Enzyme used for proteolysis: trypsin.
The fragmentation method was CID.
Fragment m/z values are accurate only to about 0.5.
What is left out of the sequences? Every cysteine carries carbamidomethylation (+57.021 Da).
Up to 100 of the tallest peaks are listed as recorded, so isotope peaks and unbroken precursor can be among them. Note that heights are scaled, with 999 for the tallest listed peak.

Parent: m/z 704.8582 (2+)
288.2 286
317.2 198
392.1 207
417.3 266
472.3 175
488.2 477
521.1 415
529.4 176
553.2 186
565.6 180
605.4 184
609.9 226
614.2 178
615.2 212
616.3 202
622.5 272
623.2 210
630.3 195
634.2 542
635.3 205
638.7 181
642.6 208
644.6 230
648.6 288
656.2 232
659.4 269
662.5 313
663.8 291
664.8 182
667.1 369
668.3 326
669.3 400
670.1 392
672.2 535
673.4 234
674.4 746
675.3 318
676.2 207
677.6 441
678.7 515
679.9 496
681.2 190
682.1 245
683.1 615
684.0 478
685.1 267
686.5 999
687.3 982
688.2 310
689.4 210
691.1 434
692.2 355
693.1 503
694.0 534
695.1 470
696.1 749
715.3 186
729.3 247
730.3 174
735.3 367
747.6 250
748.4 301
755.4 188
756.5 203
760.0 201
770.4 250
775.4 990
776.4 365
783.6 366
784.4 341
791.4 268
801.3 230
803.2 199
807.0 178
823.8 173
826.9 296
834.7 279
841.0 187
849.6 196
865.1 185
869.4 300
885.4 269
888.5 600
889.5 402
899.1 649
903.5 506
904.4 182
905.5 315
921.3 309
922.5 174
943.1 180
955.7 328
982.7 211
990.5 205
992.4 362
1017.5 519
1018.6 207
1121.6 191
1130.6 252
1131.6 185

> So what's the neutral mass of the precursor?
1407.702 Da = 2 × (m/z − 1.00728).

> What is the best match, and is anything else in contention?
DYLEITWAELR
ID confidence: almost certain, 99%
Alternative assignments: none

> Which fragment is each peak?
y2: 288.2
y3: 417.3
y4: 488.2
y5: 674.4
y6: 775.4
y7: 888.5
y8: 1017.5
y9: 1130.6
b3: 392.1
b4: 521.1
b5: 634.2
b6: 735.3
b7: 921.3
b8: 992.4
b9: 1121.6
parent-18^2: 696.1
b5+i: 635.3
y5+i: 675.3
y6+i: 776.4
y7+i: 889.5
b7+i: 922.5
y8+i: 1018.6
y9+i: 1131.6

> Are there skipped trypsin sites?
No missed sites.

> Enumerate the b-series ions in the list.
b3, b4, b5, b6, b7, b8 and b9.

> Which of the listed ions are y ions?
y2, y3, y4, y5, y6, y7, y8 and y9.